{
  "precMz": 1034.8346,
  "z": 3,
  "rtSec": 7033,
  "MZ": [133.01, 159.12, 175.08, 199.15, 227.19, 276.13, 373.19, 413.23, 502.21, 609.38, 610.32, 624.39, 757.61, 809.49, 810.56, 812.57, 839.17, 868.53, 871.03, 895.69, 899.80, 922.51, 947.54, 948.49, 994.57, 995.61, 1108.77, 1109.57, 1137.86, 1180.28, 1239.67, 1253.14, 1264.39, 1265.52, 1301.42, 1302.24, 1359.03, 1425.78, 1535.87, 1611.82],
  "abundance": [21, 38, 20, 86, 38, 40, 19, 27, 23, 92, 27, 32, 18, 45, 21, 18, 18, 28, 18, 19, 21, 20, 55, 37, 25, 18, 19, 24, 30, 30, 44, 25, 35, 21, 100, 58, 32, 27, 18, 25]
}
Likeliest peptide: LIC[Carbamidomethyl]DPETLDASYLWWMNGQSLPVTHR [99%]
PTMs: carbamidomethylation on C3
Chemical formula: C139H208N36O41S2
Monoisotopic mass: 3101.4739 Da
Share of listed intensity explained: 58%
Bond coverage: 13 of 25
Protein: Pregnancy-specific beta-1-glycoprotein 9 (PSG9, Q00887)
Protein's organism: Homo sapiens
Stretches of unproven order: P5-T7, L8-L13, G18-Q19, S20-L21, P22-V23, T24-H25
Assignments: imm(W) = 159.12, y1+ = 175.08, a2+ = 199.15, b2+ = 227.19, y3+ = 413.23, b4+ = 502.21, y5+ = 609.38, y5+ 13C = 610.32, y7+ = 809.49, y7+ 13C = 810.56, b14++ = 839.17, y9+ = 994.57, y9+ 13C = 995.61, y10+ = 1108.77, y19++ = 1137.86, y11+ = 1239.67, y22++ = 1301.42, y23++ = 1359.03, y12+ = 1425.78, y13+ = 1611.82

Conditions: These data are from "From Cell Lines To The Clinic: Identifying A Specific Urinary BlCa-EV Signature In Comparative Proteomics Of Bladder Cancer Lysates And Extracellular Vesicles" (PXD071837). Taxonomy: Homo sapiens. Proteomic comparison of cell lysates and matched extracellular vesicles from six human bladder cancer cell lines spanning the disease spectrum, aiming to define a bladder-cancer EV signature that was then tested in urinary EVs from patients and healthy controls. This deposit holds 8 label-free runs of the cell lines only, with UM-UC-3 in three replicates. Proteins were cut into peptides with trypsin. Which instrument and fragmentation? Orbitrap Eclipse and HCD. Expect fragment mass errors of up to 0.5 m/z.